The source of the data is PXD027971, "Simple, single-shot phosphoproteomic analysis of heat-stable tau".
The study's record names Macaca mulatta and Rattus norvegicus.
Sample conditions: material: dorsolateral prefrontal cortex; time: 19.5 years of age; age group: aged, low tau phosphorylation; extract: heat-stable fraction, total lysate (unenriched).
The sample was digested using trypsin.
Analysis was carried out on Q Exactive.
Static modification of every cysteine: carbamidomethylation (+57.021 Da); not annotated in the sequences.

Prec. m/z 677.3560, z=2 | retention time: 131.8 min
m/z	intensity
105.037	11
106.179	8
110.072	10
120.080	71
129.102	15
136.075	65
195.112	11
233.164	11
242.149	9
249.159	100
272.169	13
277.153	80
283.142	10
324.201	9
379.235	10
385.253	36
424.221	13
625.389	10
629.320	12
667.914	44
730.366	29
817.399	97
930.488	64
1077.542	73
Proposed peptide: LYFLSTEDLPR (uncertain) / IYFLSTEDLPR (uncertain)
The sequence fits with Ile and with Leu.
Precursor neutral mass: 1352.697 Da
Peaks accounted for for the leading candidate: 120.080: immonium F, 136.075: immonium Y, 249.159: a2, 272.169: y2, 277.153: b2, 385.253: y3, 424.221: b3, 629.320: y5, 730.366: y6, 817.399: y7, 930.488: y8, 1077.542: y9